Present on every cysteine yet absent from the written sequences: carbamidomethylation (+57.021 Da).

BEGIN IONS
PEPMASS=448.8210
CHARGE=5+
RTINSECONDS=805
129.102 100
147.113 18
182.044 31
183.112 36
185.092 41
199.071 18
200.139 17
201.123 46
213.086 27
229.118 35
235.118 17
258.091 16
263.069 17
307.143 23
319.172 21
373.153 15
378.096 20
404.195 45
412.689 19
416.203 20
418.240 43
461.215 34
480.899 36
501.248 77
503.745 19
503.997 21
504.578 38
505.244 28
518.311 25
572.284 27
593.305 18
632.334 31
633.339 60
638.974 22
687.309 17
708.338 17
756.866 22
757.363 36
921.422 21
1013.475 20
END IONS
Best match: LDPDSAKPEKTHPHDAPPCK
Confidence in the match: secure, 99%
PTMs: only the fixed ones
Calculated mass: 2239.0692 Da
Intensity explained: 47%
Bonds covered: 11 of 19
Protein match: Unconventional myosin-XVIIIb (MYO18B, Q8IUG5)
Position in protein: 160-179
Precursor neutral mass: 2239.069 Da
Residues whose order the peaks leave open: L1-D2, D4-K7, P8-H12
Matched peaks:
147.113: y_1
307.143: y_2
404.195: y_3
501.248: y_4
572.284: y_5
687.309: y_6
412.689: y_7²⁺
921.422: y_8
461.215: y_8²⁺
757.363: y_13²⁺
505.244: y_13³⁺
638.974: y_17³⁺
229.118: b_2
129.102: y_1-H2O
201.123: a_2
593.305: int PEKTH

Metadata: Derived from Homo sapiens. Conditions of this sample: clinical group: histologically normal; time: fetal; material: heart; extract: basic reversed-phase peptide fractionation; method: basic reversed-phase fractionation, LTQ Orbitrap Elite; fraction: 02. The digesting enzyme was trypsin. Note that fragmentation was by HCD.